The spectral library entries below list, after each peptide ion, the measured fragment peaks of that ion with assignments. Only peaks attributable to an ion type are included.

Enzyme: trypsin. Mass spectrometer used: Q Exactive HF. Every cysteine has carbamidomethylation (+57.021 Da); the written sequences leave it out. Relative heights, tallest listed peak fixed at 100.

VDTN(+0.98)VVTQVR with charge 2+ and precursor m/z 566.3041
175.118 26 y1
187.107 18 a2
215.101 39 b2
217.081 14 internal-DT
274.186 2 y2
314.097 2 internal-DTN(+0.98)-H2O
316.148 10 b3
332.106 6 internal-DTN(+0.98)
402.243 3 y3
413.165 3 b4-H2O
431.175 20 b4
503.291 62 y4
530.242 2 b5
602.359 100 y5
701.427 40 y6
816.454 28 y7
917.499 44 y8
1032.526 25 y9
Conf.: 0.99